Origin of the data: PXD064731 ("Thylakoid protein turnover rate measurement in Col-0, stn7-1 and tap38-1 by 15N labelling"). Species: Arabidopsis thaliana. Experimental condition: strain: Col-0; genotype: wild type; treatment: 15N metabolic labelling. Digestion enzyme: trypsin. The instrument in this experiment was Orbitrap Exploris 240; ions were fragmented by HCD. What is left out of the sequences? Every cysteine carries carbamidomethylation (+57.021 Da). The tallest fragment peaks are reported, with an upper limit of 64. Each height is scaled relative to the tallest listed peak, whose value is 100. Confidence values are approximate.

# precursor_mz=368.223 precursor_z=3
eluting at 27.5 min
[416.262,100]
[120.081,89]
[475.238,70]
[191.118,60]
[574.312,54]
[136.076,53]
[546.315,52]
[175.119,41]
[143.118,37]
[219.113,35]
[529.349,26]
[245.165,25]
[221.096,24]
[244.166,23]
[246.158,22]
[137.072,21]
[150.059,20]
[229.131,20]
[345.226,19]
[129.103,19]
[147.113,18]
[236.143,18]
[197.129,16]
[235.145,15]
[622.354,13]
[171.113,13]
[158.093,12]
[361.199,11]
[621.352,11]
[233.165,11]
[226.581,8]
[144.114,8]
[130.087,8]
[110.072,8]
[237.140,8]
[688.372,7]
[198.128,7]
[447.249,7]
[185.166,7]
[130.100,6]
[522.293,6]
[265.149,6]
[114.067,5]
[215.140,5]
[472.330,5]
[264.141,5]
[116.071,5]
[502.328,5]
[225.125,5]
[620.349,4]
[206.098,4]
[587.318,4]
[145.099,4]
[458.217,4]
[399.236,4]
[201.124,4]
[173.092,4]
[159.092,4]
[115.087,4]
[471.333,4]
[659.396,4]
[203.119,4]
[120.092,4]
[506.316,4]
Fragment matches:
  120.081 imm. F
  143.118 internal-AV-CO
  158.093 y1-NH3
  171.113 internal-AV
  175.119 y1
  229.131 y2-NH3
  246.158 y2
  345.226 y3
  361.199 b3
  399.236 y4-NH3
  416.262 y4
  447.249 a4
  458.217 b4-NH3
  475.238 b4
  529.349 y5
  546.315 a5
  574.312 b5
Proposed peptide: RGFNVIAVAR
Match probability: 99%
Formula: C49H83N17O12; Theoretical neutral mass: 1101.6407 Da; Backbone bonds with an ion: 7 of 9; Neutral mass: 1101.647 Da; Residues the ladder does not order: R1-F3